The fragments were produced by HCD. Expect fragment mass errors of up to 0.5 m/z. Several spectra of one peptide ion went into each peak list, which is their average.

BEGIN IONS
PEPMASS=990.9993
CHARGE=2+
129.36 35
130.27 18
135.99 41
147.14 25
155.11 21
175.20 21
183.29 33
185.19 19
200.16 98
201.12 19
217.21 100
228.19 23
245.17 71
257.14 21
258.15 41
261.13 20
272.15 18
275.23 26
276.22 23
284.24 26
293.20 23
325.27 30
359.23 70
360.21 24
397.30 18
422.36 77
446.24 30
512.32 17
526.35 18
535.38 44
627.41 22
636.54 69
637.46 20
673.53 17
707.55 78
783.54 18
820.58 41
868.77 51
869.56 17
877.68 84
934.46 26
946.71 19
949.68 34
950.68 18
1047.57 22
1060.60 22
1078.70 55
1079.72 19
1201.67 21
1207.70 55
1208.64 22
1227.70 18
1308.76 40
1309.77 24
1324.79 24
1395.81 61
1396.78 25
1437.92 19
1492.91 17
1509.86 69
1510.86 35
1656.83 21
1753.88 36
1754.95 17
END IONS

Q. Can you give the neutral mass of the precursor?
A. Mass (neutral) 1979.984 Da, computed as (m/z − 1.00728) × 2.

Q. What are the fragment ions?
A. 147.14 = y1+ | 200.16 = a2+ | 228.19 = b2+ | 275.23 = y2+ | 325.27 = b3+ | 422.36 = y3+ | 535.38 = y4+ | 636.54 = y5+ | 637.46 = y5+ isotope | 673.53 = b6+ | 707.55 = y6+ | 820.58 = y7+ | 877.68 = y15++ | 949.68 = y8+ | 950.68 = y8+ isotope | 1060.60 = y9-H2O+ | 1078.70 = y9+ | 1079.72 = y9+ isotope | 1207.70 = y10+ | 1208.64 = y10+ isotope | 1308.76 = y11+ | 1309.77 = y11+ isotope | 1395.81 = y12+ | 1396.78 = y12+ isotope | 1492.91 = y13-NH3+ | 1509.86 = y13+ | 1510.86 = y13+ isotope | 1656.83 = y14+ | 1753.88 = y15+ | 1754.95 = y15+ isotope

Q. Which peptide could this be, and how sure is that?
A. NLPFNSTEEELATLFQK, 99%

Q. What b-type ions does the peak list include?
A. b2, b3 and b6.